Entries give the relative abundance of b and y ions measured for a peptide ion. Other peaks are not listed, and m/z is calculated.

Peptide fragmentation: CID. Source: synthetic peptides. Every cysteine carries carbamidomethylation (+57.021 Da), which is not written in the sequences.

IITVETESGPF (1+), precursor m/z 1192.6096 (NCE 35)
```text
930.4778 <1.000> "b9+";
786.4244 <0.451> "b7+";
637.2828 <0.373> "y6+";
873.4564 <0.333> "b8+";
966.4415 <0.333> "y9+";
766.3254 <0.314> "y7+";
1027.5306 <0.196> "b10+";
865.3938 <0.118> "y8+";
536.2351 <0.098> "y5+";
556.3341 <0.098> "b5+";
657.3818 <0.098> "b6+";
407.1925 <0.059> "y4+";
427.2915 <0.020> "b4+"
```

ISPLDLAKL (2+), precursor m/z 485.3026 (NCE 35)
```text
385.2445 <1.000> "y7++";
769.4818 <0.450> "y7+";
201.1234 <0.150> "b2+";
419.7553 <0.090> "b8++";
428.7606 <0.090> "y8++";
710.4083 <0.050> "b7+";
838.5033 <0.050> "b8+";
559.3450 <0.030> "y5+";
856.5139 <0.030> "y8+";
260.1969 <0.020> "y2+";
411.2602 <0.020> "b4+";
444.3181 <0.020> "y4+";
526.2871 <0.020> "b5+";
639.3712 <0.020> "b6+";
331.2340 <0.010> "y3+";
672.4291 <0.010> "y6+"
```

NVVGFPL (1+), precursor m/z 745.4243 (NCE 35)
```text
517.2769 <1.000> "b5+";
532.3130 <0.080> "y5+";
229.1547 <0.060> "y2+";
370.2085 <0.050> "b4+";
433.2445 <0.050> "y4+";
614.3297 <0.040> "b6+";
313.1870 <0.030> "b3+";
376.2231 <0.030> "y3+"
```